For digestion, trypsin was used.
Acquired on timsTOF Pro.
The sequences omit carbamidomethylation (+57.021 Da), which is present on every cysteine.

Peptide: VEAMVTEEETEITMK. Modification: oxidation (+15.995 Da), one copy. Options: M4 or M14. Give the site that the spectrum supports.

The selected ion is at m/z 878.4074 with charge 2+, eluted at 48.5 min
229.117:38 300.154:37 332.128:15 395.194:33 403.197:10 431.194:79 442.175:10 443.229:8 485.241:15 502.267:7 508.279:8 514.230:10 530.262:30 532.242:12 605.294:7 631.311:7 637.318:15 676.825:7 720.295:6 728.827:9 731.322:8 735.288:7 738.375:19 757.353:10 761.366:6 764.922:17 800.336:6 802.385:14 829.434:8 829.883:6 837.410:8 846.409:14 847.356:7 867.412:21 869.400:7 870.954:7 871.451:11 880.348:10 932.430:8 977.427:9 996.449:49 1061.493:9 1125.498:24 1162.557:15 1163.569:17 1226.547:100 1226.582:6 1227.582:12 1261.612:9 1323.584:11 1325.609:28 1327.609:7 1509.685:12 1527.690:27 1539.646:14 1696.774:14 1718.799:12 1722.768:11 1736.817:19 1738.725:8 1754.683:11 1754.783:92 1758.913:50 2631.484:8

Assigned site M14: VEAMVTEEETEITM(ox)K. The modification must be on M14, not on M4, to fit b4 at 431.194, y8 at 996.449 and y10 at 1226.547.

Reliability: near certain, 99%
Peak assignments: 229.12 (b2), 300.15 (b3), 332.13 (EAM internal), 395.19 (y3), 403.20 (a4), 431.19 (b4), 502.27 (a5), 508.28 (y4), 530.26 (b5), 631.31 (b6), 637.32 (y5), 728.83 (y12(2+)), 738.38 (y6), 867.41 (y7), 869.40 (p-18(2+)), 996.45 (y8), 1061.49 (y9-64), 1125.50 (y9), 1226.55 (y10), 1261.61 (y11-64), 1325.61 (y11), 1509.69 (y13-18), 1527.69 (y13)